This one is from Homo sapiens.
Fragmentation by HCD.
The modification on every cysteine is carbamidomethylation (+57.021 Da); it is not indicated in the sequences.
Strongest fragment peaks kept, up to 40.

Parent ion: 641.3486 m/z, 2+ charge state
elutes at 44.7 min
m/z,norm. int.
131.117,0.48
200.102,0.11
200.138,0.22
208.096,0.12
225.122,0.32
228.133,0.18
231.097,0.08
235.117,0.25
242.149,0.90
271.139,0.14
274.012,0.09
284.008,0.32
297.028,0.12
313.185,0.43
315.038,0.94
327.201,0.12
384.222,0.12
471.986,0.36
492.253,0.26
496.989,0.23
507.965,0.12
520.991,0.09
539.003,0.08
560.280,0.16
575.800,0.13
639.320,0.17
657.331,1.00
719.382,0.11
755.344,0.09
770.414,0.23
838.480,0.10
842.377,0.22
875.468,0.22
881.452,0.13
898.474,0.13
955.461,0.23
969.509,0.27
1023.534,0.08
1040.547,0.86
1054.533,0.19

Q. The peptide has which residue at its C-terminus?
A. F = phenylalanine.

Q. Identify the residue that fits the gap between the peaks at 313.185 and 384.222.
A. The match is alanine (A): gap 71.037, residue mass 71.037.

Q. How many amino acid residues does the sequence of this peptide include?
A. Its length is 12 residues.

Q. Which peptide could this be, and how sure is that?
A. LQAAQLPHTGVF, almost certain, 99%

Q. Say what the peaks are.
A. 560.280 [y5]; 657.331 [y6]; 770.414 [y7]; 898.474 [y8]; 969.509 [y9]; 1040.547 [y10]; 242.149 [b2]; 313.185 [b3]; 384.222 [b4]; 639.320 [y6-H2O]; 881.452 [y8-NH3]; 575.800 [y11-H2O++]; 225.122 [b2-NH3]; 200.102 [internal-QA]; 235.117 [internal-PH]; 271.139 [internal-QAA]; 492.253 [internal-PHTGV]